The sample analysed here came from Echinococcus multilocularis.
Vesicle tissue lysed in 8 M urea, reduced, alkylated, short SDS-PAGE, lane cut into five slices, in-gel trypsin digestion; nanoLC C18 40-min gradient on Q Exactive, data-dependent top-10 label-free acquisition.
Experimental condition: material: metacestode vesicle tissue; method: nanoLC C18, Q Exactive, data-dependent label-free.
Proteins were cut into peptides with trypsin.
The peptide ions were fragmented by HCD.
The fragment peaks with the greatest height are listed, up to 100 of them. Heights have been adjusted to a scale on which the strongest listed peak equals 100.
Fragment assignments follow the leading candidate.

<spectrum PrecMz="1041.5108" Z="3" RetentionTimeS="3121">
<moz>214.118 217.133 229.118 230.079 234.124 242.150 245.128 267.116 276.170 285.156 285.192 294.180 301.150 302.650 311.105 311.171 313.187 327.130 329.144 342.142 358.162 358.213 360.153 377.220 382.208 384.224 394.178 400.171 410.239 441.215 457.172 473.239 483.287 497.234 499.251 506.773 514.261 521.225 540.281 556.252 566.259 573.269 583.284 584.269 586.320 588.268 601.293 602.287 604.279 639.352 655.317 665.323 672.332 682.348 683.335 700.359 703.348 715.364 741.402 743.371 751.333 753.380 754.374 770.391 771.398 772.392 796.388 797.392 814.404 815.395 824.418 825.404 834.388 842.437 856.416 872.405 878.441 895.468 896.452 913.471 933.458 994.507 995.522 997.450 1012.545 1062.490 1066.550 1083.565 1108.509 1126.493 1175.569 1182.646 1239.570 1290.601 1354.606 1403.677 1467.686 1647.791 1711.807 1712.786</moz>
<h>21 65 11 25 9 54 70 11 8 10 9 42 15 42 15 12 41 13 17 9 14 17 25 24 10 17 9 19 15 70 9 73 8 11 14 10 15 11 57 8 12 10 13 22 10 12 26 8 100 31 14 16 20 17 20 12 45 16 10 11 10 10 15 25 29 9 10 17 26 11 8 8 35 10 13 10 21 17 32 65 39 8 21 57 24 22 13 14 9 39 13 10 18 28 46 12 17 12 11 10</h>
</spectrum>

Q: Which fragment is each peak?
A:
y2 294.180
y3 441.215
y4 604.279
y5 703.348
y6 834.388
y7 997.450
y8 1126.493
y9 1239.570
y10 1354.606
y11 1467.686
y13 1711.807
b3 242.150
b4 313.187
b6 514.261
b7 601.293
b8 700.359
b9 814.404
b10 913.471
b11 1012.545
b13 1182.646
y2-H2O 276.170
y3-CH4SO 377.220
y4-CH4SO 540.281
y5-CH4SO 639.352
y6-CH4SO 770.391
y7-CH4SO 933.458
y8-CH4SO 1062.490
y10-CH4SO 1290.601
b5-H2O 382.208
b6-NH3 497.234
b7-H2O 583.284
b7-NH3 584.269
b8-H2O 682.348
b8-NH3 683.335
b9-H2O 796.388
b10-H2O 895.468
b10-NH3 896.452
b11-NH3 995.522
b12-NH3 1066.550
a4 285.192
internal-VN 214.118
internal-PF-CO 217.133
internal-ID 229.118
internal-ND 230.079
internal-PF 245.128
internal-AVN 285.156
internal-NSV 301.150
internal-YM(+15.99) 311.105
internal-NDP 327.130
internal-VND 329.144
internal-DLE 358.162
internal-PFI 358.213
internal-DPF 360.153
internal-NVVA 384.224
internal-YMV 394.178
internal-DPFI 473.239
internal-DLEY 521.225
internal-PFIDL 586.320
internal-PFIDLE 715.364

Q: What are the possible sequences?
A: AAVASNSVNVVAVNDPFIDLEYMVYM(+15.99)FK
P(correct): 99%

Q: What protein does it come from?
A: Glyceraldehyde-3-phosphate dehydrogenase (Q27652), residues 20 to 47; it is shared, with other genes numbering 1.

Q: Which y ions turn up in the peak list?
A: y2, y3, y4, y5, y6, y7, y8, y9, y10, y11 and y13.

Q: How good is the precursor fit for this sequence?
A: Using the theoretical m/z of 1041.5120, one obtains an error of -1.1 ppm.

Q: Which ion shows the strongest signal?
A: The signal at m/z 604.279 is annotated y4: the last 4 residues (YMFK), charge 1+.